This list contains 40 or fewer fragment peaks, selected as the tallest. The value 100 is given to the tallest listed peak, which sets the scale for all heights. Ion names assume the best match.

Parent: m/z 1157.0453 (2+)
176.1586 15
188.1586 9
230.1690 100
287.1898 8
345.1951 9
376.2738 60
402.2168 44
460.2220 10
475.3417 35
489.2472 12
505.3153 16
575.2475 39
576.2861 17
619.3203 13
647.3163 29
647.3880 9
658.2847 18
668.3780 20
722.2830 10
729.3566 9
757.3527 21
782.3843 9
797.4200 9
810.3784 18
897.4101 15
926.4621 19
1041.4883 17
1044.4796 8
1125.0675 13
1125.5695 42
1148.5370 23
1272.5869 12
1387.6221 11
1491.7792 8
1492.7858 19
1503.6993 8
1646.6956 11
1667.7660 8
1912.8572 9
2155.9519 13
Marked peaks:
y1 +K(+229.16)	376.2738
y2 +E	505.3153
y3 +Y	668.3780
y4 +E	797.4200
y5 +E	926.4621
y6 +D	1041.4883
y10	1503.6993
b1 +(+229.16)-G	287.1898
b2 +D	402.2168
b3 +S	489.2472
b5 +SA	647.3163
b6 +Y	810.3784
b7 +S	897.4101
b8 +F	1044.4796
b10 +LD	1272.5869
b11 +D	1387.6221
a5	619.3203
a6	782.3843
tag ion	230.1690
Candidate sequences:
  (+229.16)-GDSSAYSFLDDEEYEK(+229.16) (confidence 0.99)
Precursor error: +1.0 ppm
Matched intensity: 55%
Backbone bonds with an ion: 13 of 15
Measured neutral mass: 2312.076 Da

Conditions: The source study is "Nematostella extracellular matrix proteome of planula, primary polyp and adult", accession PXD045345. Species of origin: Nematostella vectensis. The study defines the extracellular matrix proteome (matrisome) of the sea anemone Nematostella vectensis and how it changes across life stages. Decellularized mesoglea from planula larvae (3 dpf), primary polyps (10 dpf) and adults was analysed in biological triplicates by TMT9plex quantitative proteomics with high pH fractionation. Experimental condition: material: decellularized mesoglea (extracellular matrix). Digestion: trypsin. The instrument in this experiment was Q Exactive.